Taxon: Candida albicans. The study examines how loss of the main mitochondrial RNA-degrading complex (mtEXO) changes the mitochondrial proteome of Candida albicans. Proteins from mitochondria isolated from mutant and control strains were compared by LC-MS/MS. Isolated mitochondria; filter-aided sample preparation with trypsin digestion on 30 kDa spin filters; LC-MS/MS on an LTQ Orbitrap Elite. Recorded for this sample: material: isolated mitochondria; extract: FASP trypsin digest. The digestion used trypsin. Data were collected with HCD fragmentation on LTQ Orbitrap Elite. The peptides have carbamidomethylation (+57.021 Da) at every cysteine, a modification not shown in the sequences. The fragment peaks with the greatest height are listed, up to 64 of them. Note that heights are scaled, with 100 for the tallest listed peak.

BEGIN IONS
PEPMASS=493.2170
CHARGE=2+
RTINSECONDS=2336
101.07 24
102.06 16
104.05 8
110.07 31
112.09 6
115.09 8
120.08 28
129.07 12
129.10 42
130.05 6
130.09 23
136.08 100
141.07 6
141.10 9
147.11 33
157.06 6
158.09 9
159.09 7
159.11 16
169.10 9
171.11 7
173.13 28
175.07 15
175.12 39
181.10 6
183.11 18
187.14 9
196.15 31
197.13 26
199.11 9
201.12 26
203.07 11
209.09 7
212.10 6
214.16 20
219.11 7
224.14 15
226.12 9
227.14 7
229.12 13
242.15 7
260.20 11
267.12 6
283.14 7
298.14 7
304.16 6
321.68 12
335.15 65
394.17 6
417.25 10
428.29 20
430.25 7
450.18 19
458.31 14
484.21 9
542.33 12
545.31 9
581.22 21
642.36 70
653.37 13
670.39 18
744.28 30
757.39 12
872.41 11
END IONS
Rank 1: QLYMDCR
Chance of being right: 99%
Runners-up: n/a
Precursor error: +3.8 ppm
Intensity explained: 33%
From protein: ATP-dependent RNA helicase DBP5 (DBP5, Q5AJD0)
Position in protein: 364-370
Stretches of unproven order: Q1-L2
Peak labels: 175.12 -> y1 | 335.15 -> y2 | 450.18 -> y3 | 581.22 -> y4 | 744.28 -> y5 | 242.15 -> b2 | 158.09 -> y1-17 | 224.14 -> b2-18 | 101.07 -> a1 | 214.16 -> a2 | 484.21 -> precursor-18^2 | 104.05 -> imm. M | 112.09 -> imm. R-17 | 136.08 -> imm. Y